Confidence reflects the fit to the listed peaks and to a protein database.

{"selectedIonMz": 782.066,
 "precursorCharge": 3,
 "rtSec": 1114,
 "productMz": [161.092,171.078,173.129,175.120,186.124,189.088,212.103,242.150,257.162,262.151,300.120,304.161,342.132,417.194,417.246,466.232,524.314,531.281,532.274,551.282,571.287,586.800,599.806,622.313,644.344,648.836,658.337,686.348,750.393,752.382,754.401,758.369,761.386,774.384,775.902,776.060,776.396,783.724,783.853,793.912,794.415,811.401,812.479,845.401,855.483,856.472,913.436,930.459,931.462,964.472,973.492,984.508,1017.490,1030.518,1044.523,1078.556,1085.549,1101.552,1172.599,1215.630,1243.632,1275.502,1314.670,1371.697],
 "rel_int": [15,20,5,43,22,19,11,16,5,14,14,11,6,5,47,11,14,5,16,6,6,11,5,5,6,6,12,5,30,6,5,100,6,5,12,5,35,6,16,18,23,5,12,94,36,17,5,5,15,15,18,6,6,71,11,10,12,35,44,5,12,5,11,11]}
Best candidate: STEEARKELQAAGKSPEDLER (99%)
Precursor neutral mass: 2343.176 Da
Peaks accounted for:
161.092: a2
171.078: b2-H2O
175.120: y1
186.124: internal GK
189.088: b2
242.150: internal LQ
257.162: internal AGK
300.120: b3-H2O
304.161: y2
342.132: internal PED
417.246: y3
466.232: b8 2+
532.274: y4
551.282: y10 2+
586.800: b10 2+
622.313: b11 2+
648.836: b12-H2O 2+
686.348: b13 2+
750.393: b14 2+
758.369: y6
776.060: p-H2O 3+
776.396: p-NH3 3+
793.912: b15 2+
794.415: b15 2+ isotope
845.401: y7
913.436: b8-H2O
964.472: b18 2+
973.492: y8
1030.518: y9
1078.556: y19 2+
1101.552: y10
1172.599: b10
1215.630: a11
1243.632: b11
1314.670: b12
1371.697: b13

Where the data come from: The sample under study is from Homo sapiens. Sample conditions: material: lung tissue; clinical group: lung squamous cell carcinoma tumor; method: label-free LC-MS/MS, Q Exactive, basic reversed-phase fractionation; fraction: bRPLC fraction 02. Protease: trypsin. The fragmentation method was HCD.